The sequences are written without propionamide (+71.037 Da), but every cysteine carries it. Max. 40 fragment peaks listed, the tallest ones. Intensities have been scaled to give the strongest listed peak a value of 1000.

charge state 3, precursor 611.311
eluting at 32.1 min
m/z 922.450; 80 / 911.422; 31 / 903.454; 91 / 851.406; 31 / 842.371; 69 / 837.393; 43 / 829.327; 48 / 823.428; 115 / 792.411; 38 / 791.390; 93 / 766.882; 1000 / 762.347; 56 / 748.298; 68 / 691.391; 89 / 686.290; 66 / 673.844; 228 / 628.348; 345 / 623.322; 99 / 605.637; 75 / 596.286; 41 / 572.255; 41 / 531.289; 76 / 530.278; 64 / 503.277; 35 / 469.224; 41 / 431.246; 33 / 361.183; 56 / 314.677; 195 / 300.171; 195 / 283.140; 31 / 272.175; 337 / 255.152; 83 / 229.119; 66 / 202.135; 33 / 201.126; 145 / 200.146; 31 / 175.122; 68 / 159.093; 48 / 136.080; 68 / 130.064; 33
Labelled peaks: 159.093 = W immonium, 175.122 = y1, 272.175 = a2, 300.171 = b2, 605.637 = prec-NH3³⁺, 623.322 = y11²⁺, 673.844 = y12²⁺, 691.391 = y6, 766.882 = y13²⁺, 823.428 = y14²⁺
Candidates:
- WIWTADRPDFINAAR | very high
Monoisotopic mass: 1830.9166 Da
Share of listed intensity explained: 51%
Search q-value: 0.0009
Neutral mass: 1830.911 Da

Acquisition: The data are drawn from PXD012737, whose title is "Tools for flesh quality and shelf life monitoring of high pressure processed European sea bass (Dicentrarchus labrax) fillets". Sample: Dicentrarchus labrax. Recorded for this sample: run type: pooled QC. The digesting enzyme was trypsin. Run on TripleTOF 5600.